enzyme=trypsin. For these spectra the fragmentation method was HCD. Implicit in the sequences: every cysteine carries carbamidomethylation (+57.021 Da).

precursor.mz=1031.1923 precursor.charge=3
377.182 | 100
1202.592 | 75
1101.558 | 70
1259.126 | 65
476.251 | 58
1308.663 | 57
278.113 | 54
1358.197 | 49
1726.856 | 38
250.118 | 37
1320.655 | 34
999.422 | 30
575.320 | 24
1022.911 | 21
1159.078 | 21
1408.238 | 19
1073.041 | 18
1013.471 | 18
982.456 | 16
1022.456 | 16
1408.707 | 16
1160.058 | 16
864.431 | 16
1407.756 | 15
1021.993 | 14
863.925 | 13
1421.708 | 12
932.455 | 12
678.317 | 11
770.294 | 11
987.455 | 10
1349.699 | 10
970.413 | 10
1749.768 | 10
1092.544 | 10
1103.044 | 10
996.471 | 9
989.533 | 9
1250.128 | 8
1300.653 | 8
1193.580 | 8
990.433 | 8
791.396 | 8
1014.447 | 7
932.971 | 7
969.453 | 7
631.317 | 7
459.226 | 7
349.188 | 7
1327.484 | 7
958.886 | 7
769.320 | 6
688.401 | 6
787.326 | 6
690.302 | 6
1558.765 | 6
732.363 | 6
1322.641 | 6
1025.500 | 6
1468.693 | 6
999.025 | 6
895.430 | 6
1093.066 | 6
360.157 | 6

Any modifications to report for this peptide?
No, none to report.

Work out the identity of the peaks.
- y7, 631.317
- y8, 732.363
- y9, 895.430
- y10, 982.456
- y13, 1320.655
- y14, 1421.708
- y15, 1558.765
- y17, 1726.856
- y17 2+, 863.925
- y18 2+, 932.455
- y21 2+, 1073.041
- y22 2+, 1101.558
- y23 2+, 1159.078
- y24 2+, 1202.592
- y25 2+, 1259.126
- y26 2+, 1308.663
- y27 2+, 1358.197
- b2, 278.113
- b3, 377.182
- b4, 476.251
- b5, 575.320
- b6, 688.401
- b19 2+, 999.025
- y22-H2O 2+, 1092.544
- y24-H2O 2+, 1193.580
- y25-H2O 2+, 1250.128
- y27-NH3 2+, 1349.699
- b3-NH3, 360.157
- b4-NH3, 459.226
- a2, 250.118
- a3, 349.188
- y17 2+ 13C, 864.431

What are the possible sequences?
NYVVVLSDGPALHPAHTPQISYTGPSASGR (0.99)